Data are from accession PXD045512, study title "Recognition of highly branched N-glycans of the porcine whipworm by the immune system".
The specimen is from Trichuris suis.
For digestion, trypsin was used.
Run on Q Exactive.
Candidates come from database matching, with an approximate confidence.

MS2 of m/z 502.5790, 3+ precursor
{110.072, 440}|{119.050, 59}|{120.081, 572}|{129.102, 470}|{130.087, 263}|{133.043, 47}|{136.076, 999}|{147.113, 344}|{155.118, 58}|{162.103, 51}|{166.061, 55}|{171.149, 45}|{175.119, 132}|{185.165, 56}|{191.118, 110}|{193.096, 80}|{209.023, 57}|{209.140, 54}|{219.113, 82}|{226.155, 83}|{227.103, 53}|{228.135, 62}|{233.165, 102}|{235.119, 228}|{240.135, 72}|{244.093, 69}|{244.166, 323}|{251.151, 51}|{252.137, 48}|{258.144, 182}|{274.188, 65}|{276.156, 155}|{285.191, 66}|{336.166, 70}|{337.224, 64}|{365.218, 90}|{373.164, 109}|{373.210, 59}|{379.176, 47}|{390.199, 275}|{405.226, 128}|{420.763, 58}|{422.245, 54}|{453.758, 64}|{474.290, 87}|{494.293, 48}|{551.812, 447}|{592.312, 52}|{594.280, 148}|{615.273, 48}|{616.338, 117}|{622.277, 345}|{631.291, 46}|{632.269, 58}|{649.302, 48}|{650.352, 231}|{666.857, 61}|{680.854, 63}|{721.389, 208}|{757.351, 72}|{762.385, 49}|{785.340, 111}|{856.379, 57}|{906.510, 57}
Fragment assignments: 136.076 (Imm-Y), 120.081 (Imm-F), 129.102 (y1-H2O), 110.072 (Imm-H), 622.277 (b6), 147.113 (y1), 390.199 (y3), 130.087 (y1-NH3), 650.352 (y5), 235.119 (b2), 721.389 (y6), 258.144 (y2-H2O), 276.156 (y2), 594.280 (a6), 405.226 (b4), 785.340 (b7), 191.118 (AF-CO internal), 219.113 (AF internal), 757.351 (a7), 244.093 (NE internal), 228.135 (IN internal), 856.379 (b8), 251.151 (HL internal), 133.043 (Imm-C(cam))
Candidates:
1) PHLGC[Carbamidomethyl]GYAFINEK	99%
Chemical formula: C68H100N18O19S | Calculated mass: 1504.7133 Da | Explained intensity: 63% | Measured neutral mass: 1504.715 Da | Cleavage: one end was not made by the enzyme | Residues the ladder does not order: P1-H2, L3-G4, C5-G6, F9-I10